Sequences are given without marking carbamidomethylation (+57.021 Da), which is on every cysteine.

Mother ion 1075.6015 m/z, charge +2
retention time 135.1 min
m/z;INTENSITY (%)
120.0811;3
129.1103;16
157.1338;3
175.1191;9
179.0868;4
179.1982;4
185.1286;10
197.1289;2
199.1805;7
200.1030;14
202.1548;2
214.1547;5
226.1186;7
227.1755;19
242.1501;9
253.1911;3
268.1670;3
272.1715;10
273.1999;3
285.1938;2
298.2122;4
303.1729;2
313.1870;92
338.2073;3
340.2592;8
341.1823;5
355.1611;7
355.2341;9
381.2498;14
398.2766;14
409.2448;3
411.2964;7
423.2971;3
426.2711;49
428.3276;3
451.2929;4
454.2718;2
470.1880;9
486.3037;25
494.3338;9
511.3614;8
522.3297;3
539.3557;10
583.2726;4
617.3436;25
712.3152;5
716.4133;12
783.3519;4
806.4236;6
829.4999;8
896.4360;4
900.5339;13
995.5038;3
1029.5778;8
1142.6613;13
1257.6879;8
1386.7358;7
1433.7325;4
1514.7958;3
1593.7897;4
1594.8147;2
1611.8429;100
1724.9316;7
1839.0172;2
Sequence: IAQLLPQEDLEALVMPTLR
How sure: 99%
Runners-up: none in contention
Theoretical neutral mass: 2149.1817 Da
Mass error: +3.1 ppm
Share of listed intensity explained: 80%
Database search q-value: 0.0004
Protein: Serine/threonine-protein phosphatase 2A 65 kDa regulatory subunit A alpha isoform (PPP2R1A, P30153)
Observed mass: 2149.188 Da
Fragment ions: 157.13 a2, 175.12 y1, 185.13 b2, 199.18 LL-CO internal, 200.10 AQ internal, 214.15 QL-CO internal, 226.12 PQ internal, 227.18 LL internal, 242.15 QL internal, 285.19 a3, 313.19 b3, 355.16 PQE internal, 355.23 QLL internal, 398.28 a4, 409.24 b4-NH3, 426.27 b4, 470.19 PQED internal, 486.30 y4, 511.36 a5, 522.33 b5-NH3, 539.36 b5, 583.27 PQEDL internal, 617.34 y5, 712.32 PQEDLE internal, 716.41 y6, 806.42 y14++, 829.50 y7, 900.53 y8, 1029.58 y9, 1142.66 y10, 1257.69 y11, 1386.74 y12, 1514.80 y13, 1594.81 y14-NH3, 1611.84 y14, 1724.93 y15

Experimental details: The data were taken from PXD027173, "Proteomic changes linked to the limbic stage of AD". Sample: Homo sapiens. Conditions of this sample: material: brain tissue, entorhinal cortex; clinical group: Alzheimer's disease (Braak stage III-IV); extract: NAS-d3 chemical acetylation, unenriched peptides (global proteome and acetylome). Peptides were generated by digestion with trypsin. Instrument used: Q Exactive HF. Fragmentation used: HCD.